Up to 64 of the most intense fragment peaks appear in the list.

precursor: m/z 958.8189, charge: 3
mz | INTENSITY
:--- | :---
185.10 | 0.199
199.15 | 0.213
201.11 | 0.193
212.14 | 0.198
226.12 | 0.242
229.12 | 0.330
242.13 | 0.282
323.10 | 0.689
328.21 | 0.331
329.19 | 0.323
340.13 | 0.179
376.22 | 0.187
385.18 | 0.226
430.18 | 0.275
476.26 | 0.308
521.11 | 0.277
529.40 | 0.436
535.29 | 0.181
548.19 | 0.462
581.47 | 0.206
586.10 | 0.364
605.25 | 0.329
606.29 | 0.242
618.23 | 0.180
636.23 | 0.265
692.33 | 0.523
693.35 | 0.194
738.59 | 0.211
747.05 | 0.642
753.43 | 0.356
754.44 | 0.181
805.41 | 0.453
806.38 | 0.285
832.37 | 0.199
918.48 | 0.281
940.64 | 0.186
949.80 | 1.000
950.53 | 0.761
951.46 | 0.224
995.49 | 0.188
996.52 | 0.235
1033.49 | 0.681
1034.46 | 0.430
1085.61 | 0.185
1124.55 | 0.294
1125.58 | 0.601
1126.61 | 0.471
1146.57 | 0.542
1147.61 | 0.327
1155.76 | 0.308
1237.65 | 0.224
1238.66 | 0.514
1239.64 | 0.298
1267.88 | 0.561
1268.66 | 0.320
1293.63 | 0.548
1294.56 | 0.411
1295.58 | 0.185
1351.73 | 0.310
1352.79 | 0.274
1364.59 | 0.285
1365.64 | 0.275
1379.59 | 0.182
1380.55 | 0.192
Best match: EPNPQGESHPPLNLAFLDILSEFSSK(+8)
Confidence: 99%
Alternative assignments: none in contention
Formula: C123[13C]6H196N30[15N]2O42; Calculated mass: 2873.4327 Da; Precursor error: +0.8 ppm; Share of listed intensity explained: 47%; Cleavages seen: 13 of 25; Source protein: Cohesin subunit SA-2 (STAG2, Q8N3U4); Neutral mass: 2873.435 Da
Marked peaks:
199.15 → a2
242.13 → y2
323.10 → b3-H2O
329.19 → y3
476.26 → y4
548.19 → b5-H2O
605.25 → y5
692.33 → y6
693.35 → y6 iso1
805.41 → y7
806.38 → y7 iso1
918.48 → y8
949.80 → y17^2
1033.49 → y9
1034.46 → y9 iso1
1146.57 → y10
1147.61 → y10 iso1
1267.88 → y23^2
1293.63 → y11
1294.56 → y11 iso1
1351.73 → b25-H2O^2
1364.59 → y12
1365.64 → y12 iso1
1379.59 → b13-H2O
1380.55 → b13-NH3

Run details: The sample under study is from Homo sapiens. Acquisition was done on Orbitrap Fusion. Expect fragment mass errors of up to 0.5 m/z.